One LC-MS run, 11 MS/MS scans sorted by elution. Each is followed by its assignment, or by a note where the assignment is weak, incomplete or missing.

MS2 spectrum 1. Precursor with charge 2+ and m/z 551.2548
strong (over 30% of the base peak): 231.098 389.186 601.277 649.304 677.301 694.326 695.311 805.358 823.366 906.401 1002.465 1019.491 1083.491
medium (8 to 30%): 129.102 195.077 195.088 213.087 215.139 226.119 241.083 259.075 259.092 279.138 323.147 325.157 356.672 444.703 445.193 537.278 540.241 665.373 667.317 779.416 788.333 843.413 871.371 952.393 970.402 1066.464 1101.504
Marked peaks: y2 +M[+15.9949]L = 279.138, y5 +GHQ = 601.277, y7 +NK = 843.413, b2 +EE = 259.092, b6 = 695.311, b7 +Q = 823.366, b8 +M[+15.9949] = 970.402, y2-CH4SO = 215.139, y3-H2O = 389.186, y5-CH4SO = 537.278, y6-CH4SO = 665.373, y6-NH3++ = 356.672, y7-CH4SO = 779.416, b2-H2O = 241.083, b5-H2O = 540.241, b6-H2O = 677.301, b7-H2O = 805.358, b8-CH4SO = 906.401, b8-H2O = 952.393, a2 = 231.098, a6 = 667.317, prec = 1101.504, int(GH) = 195.088, int(GHQ) = 323.147
Best hit: EENKGHQM[+15.9949]L - 99%
Modifications: oxidation on M8
Theoretical neutral mass: 1100.4921 Da
Protein match: Calcium homeostasis endoplasmic reticulum protein (CHERP, Q8IWX8)
Order not shown by the fragments: N3-K4, G5-H6

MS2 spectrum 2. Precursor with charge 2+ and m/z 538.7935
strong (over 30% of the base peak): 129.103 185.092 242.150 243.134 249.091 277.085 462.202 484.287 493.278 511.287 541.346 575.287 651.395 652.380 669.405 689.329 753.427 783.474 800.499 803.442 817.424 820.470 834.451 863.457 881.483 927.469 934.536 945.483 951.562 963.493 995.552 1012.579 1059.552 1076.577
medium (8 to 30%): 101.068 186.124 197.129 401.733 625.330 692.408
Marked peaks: y7 = 800.499, b2 +M[+15.9949]E = 277.085, b4 +GK = 462.202, b5 +I = 575.287, b6 +N = 689.329, b7 +K = 817.424, b8 +Q = 945.483, y2-H2O = 242.150, y2-NH3 = 243.134, y4-H2O = 484.287, y7-NH3 = 783.474, b5-CH4SO = 511.287, b6-CH4SO = 625.330, b7-CH4SO = 753.427, b8-CH4SO = 881.483, b8-H2O = 927.469, a2 = 249.091, prec = 1076.577
Best hit: M[+15.9949]EGKINKQL - 99%
Modifications: oxidation on M1
Theoretical neutral mass: 1075.5696 Da
Protein match: Nucleolar protein 58 (NOP58, Q9Y2X3)
Order not shown by the fragments: M1-E2, G3-K4

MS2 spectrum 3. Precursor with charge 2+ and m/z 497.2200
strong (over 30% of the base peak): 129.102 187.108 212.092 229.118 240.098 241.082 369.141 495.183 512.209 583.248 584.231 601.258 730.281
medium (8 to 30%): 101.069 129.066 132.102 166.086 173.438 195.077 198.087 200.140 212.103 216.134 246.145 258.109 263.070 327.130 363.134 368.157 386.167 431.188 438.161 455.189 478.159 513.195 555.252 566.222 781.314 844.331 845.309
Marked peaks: y1 +I = 132.102, y2 +N = 246.145, b2 +QE = 258.109, b3 +Q = 386.167, b6 +SGA = 601.258, y2-NH3 = 229.118, b2-H2O = 240.098, b2-NH3 = 241.082, b3-H2O = 368.157, b3-NH3 = 369.141, b4-H2O = 455.189, b5-H2O = 512.209, b5-NH3 = 513.195, b6-H2O = 583.248, b6-NH3 = 584.231, b7-H2O = 730.281, b8-H2O = 844.331, b8-NH3 = 845.309, int(GA) = 129.066, int(SGAM[+15.9949]) = 363.134
Best hit: QEQSGAM[+15.9949]NI - 99%
Modifications: oxidation on M7
Theoretical neutral mass: 992.4233 Da
Protein match: Vacuolar protein sorting-associated protein 52 homolog (VPS52, Q8N1B4)
Order not shown by the fragments: Q1-E2, S4-A6

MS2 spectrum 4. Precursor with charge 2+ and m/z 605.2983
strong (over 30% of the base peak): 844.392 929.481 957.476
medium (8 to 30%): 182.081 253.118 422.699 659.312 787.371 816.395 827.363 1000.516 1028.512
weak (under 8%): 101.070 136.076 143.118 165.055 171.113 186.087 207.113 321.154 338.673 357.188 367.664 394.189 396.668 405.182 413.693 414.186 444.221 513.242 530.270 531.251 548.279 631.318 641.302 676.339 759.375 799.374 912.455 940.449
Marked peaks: y1 +Y = 182.081, y2 +A = 253.118, b3 +REA = 357.188, b4 +S = 444.221, b5 +S = 531.251, b6 +Q = 659.312, b7 +Q = 787.371, b7++ = 394.189, b8 +G = 844.392, b8++ = 422.699, b9 +L = 957.476, b10 +A = 1028.512, b5-H2O = 513.242, b6-H2O = 641.302, b6-H2O++ = 321.154, b8-NH3 = 827.363, b8-H2O++ = 413.693, b8-NH3++ = 414.186, b9-NH3 = 940.449, a6 = 631.318, a7 = 759.375, a8 = 816.395, a9 = 929.481, a10 = 1000.516, int(GL-CO) = 143.118, int(GL) = 171.113, int(QG) = 186.087, imm. Q = 101.070, imm. Y = 136.076
Best hit: REASSQQGLAY - 99%
Modifications: none
Theoretical neutral mass: 1208.5786 Da
Protein match: Src substrate cortactin (CTTN, Q14247)
Order not shown by the fragments: R1-A3

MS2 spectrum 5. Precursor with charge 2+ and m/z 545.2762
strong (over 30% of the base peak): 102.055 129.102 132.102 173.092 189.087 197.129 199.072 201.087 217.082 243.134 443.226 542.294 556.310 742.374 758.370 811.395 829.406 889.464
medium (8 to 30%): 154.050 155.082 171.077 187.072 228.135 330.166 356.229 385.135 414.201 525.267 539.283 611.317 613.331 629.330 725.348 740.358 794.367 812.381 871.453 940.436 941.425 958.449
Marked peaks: y1 +I = 132.102, y8 = 889.464, b2 +AE = 201.087, b4 +KN = 443.226, b5 +L = 556.310, b6 +G = 613.331, b7 +E = 742.374, b8 +S = 829.406, b9 +E = 958.449, y2-H2O = 243.134, y3-H2O = 330.166, y8-H2O = 871.453, b5-NH3 = 539.283, b7-NH3 = 725.348, b8-H2O = 811.395, b8-NH3 = 812.381, b9-H2O = 940.436, b9-NH3 = 941.425, a2 = 173.092, int(GE) = 187.072, int(ES-CO) = 189.087, int(ES-H2O) = 199.072, int(ES) = 217.082, int(NL) = 228.135, int(KNL) = 356.229, int(NLGE) = 414.201, imm. E = 102.055
Best hit: AEKNLGESEI - 99%
Modifications: none
Theoretical neutral mass: 1088.5350 Da
Protein match: 26S proteasome non-ATPase regulatory subunit 6 (PSMD6, Q15008)
Order not shown by the fragments: A1-E2, K3-N4

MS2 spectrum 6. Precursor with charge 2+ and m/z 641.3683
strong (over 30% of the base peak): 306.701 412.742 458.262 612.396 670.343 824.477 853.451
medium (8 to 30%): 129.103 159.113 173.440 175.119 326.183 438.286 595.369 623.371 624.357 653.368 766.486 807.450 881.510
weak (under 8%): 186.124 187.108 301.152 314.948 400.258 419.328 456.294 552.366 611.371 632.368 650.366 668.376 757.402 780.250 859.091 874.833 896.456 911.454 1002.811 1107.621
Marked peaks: y1 +R = 175.119, y5 = 612.396, y5++ = 306.701, y7 +PD = 824.477, y7++ = 412.742, b4 = 458.262, b6 +PD = 670.343, b10 = 1107.621, y5-NH3 = 595.369, y7-NH3 = 807.450, prec-H2O++ = 632.368, int(PAIR) = 438.286, int(PDPAIR) = 650.366
Best hit: KTLDPDPAIRR - 90%
Modifications: none
Theoretical neutral mass: 1280.7201 Da
Protein match: Exportin-2 (CSE1L, P55060)
Order not shown by the fragments: K1-D4, P5-D6, P7-R10

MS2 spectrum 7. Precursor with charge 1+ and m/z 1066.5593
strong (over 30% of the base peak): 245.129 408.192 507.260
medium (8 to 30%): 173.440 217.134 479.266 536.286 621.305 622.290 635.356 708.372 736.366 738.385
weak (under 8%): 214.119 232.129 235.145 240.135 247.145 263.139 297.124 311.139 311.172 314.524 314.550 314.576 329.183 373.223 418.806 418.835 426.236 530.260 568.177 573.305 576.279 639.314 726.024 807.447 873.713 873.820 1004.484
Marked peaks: y2 +NV = 232.129, y6 = 738.385, b3 +AEK = 329.183, b4 +P = 426.236, b5 +F = 573.305, b6 +Y = 736.366, y2-H2O = 214.119, a6 = 708.372
Best hit: AEKPFYVNV - 90%
Modifications: none
Theoretical neutral mass: 1065.5495 Da
Protein match: Breakpoint cluster region protein (BCR, P11274)
Order not shown by the fragments: A1-K3, N8-V9

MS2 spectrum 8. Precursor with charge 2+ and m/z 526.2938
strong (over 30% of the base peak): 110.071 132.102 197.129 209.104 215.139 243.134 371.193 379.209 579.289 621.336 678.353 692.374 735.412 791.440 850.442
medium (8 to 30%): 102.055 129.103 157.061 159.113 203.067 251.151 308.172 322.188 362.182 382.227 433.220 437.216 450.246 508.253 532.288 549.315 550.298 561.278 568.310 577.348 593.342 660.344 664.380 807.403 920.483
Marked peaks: y1 +I = 132.102, y5 = 568.310, b2 +LE = 243.134, b3 +Q = 371.193, b5 +LH = 621.336, b6 +A = 692.374, b7 +V = 791.440, b8 +E = 920.483, y5-H2O = 550.298, a2 = 215.139, a5 = 593.342, a6 = 664.380, int(HA) = 209.104, int(LH) = 251.151, int(HAV) = 308.172, int(LHA) = 322.188, int(QLH) = 379.209, int(HAVE) = 437.216, int(QLHA) = 450.246, int(EQLH) = 508.253, imm. E = 102.055, imm. H = 110.071
Best hit: LEQLHAVEI - 50%; or QLELHGIEL - 50%

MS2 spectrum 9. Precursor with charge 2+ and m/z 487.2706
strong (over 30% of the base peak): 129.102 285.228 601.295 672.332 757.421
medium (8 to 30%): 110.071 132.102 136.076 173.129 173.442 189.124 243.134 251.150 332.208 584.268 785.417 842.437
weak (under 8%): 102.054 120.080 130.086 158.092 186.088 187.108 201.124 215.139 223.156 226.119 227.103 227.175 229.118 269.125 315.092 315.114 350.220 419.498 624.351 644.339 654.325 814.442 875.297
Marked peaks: y1 +I = 132.102, y2 +G = 189.124, b5 = 601.295, b6 +A = 672.332, b7 +L = 785.417, b8 +G = 842.437, b2-NH3 = 269.125, b5-NH3 = 584.268, b6-H2O = 654.325, a6 = 644.339, a7 = 757.421, a8 = 814.442, int(LS-CO) = 173.129, int(LS) = 201.124, int(EL-CO) = 215.139, int(EL) = 243.134, imm. E = 102.054
Best hit: RELSDALGI - 99%
Modifications: none
Theoretical neutral mass: 972.5240 Da
Protein match: InaD-like protein (PATJ, Q8NI35)
Order not shown by the fragments: R1-D5

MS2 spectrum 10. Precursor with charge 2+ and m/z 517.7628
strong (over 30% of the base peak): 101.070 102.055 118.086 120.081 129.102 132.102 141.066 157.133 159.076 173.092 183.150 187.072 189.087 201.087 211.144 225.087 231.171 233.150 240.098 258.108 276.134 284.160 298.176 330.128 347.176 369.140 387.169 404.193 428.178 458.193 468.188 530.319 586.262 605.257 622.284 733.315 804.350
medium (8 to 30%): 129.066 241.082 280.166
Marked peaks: y1 +V = 118.086, y2 +L = 231.171, b2 +AE = 201.087, b3 +E = 330.128, b4 +Q = 458.193, b5 +F = 605.257, b6 +Q = 733.315, b7 +A = 804.350, a2 = 173.092, int(QFQ) = 404.193, imm. Q = 101.070, imm. E = 102.055, imm. F = 120.081
Best hit: AEEQFQALV - 99%
Modifications: none
Theoretical neutral mass: 1033.5080 Da
Protein match: Golgin subfamily B member 1 (GOLGB1, Q14789)
Order not shown by the fragments: A1-E2

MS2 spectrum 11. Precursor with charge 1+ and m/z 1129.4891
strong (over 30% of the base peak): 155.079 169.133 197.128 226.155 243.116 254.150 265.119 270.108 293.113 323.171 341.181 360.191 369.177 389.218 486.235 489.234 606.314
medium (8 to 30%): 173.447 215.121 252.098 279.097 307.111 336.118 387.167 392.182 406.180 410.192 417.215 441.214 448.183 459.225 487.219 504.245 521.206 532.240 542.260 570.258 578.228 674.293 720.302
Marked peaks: y3 +YEV = 410.192, y5 +PV = 606.314, b7 = 720.302, y3-H2O = 392.182
Best hit: GMYDGPVYEV - 60%

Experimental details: This sample is of Homo sapiens origin. These are peptides measured without any protease digest. The measurements were made on Orbitrap Fusion.